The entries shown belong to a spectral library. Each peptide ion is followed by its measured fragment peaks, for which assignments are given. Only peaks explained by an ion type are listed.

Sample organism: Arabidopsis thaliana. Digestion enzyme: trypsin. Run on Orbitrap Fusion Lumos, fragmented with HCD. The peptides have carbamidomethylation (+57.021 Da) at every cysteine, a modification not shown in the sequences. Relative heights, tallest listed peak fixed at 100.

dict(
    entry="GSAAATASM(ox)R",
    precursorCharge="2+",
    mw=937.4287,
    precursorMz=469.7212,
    peaks={112.09: (6, "imm. R-NH3"), 115.09: (13, "int AA-CO"), 117.07: (7, "a2"), 127.05: (4, "b2-H2O"), 131.08: (4, "int SA-CO"), 143.08: (16, "int AA"), 145.06: (10, "b2"), 158.09: (4, "y1-NH3"), 159.08: (4, "int SA"), 173.09: (5, "int AT"), 175.12: (18, "y1"), 198.09: (100, "b3-H2O"), 214.12: (6, "int AAA"), 216.10: (23, "b3"), 259.14: (14, "a4"), 269.12: (11, "b4-H2O"), 282.13: (5, "y5-H2O 2+"), 287.14: (26, "b4"), 317.65: (9, "y6-H2O 2+"), 340.16: (11, "b5-H2O"), 345.19: (11, "y3-CH4SO"), 353.17: (9, "y7-H2O 2+"), 388.69: (7, "y8-H2O 2+"), 409.19: (15, "y3"), 416.23: (24, "y4-CH4SO"), 441.21: (7, "y9 2+"), 460.72: (7, "precursor-H2O 2+"), 461.22: (7, "precursor-H2O 2+ 13C"), 480.22: (33, "y4"), 517.27: (64, "y5-CH4SO"), 581.27: (68, "y5"), 588.31: (85, "y6-CH4SO"), 634.30: (8, "y6-H2O"), 652.31: (70, "y6"), 659.35: (38, "y7-CH4SO"), 705.33: (8, "y7-H2O"), 723.35: (30, "y7"), 730.38: (8, "y8-CH4SO")}
)
Confidence: 99%

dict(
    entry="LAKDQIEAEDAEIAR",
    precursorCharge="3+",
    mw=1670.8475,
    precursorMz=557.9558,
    peaks={157.13: (14, "a2"), 158.09: (3, "y1-NH3"), 159.08: (7, "int DA-CO"), 173.09: (18, "int EA-CO"), 175.12: (25, "y1"), 183.08: (4, "int EA-H2O"), 185.13: (15, "b2"), 187.07: (6, "int DA"), 200.14: (6, "int AK"), 201.09: (23, "int EA"), 215.14: (8, "int IE-CO"), 227.07: (9, "int ED-H2O"), 243.13: (8, "int IE"), 244.09: (18, "int DQ"), 244.13: (4, "int KD"), 245.08: (5, "int ED"), 246.16: (23, "y2"), 270.15: (7, "b5-NH3 2+"), 278.66: (7, "b5 2+"), 298.11: (4, "int AED-H2O"), 314.17: (5, "int IEA"), 315.17: (6, "int AKD"), 316.11: (18, "int AED"), 342.21: (6, "y3-NH3"), 357.18: (9, "int DQI"), 359.24: (47, "y3"), 399.72: (10, "b7 2+"), 428.25: (8, "b4"), 443.23: (5, "int AKDQ"), 470.27: (7, "y4-H2O"), 485.27: (8, "int KDQI"), 488.28: (59, "y4"), 528.32: (9, "a5"), 538.30: (5, "b5-H2O"), 539.29: (13, "b5-NH3"), 556.31: (45, "b5"), 641.40: (7, "a6"), 669.39: (32, "b6"), 674.35: (100, "y6"), 744.37: (7, "y13 2+"), 785.38: (18, "y7-H2O"), 798.44: (19, "b7"), 803.39: (48, "y7"), 856.42: (10, "y8-H2O"), 869.48: (11, "b8"), 874.43: (86, "y8"), 985.46: (17, "y9-H2O"), 1003.47: (36, "y9")}
)
Confidence: 99%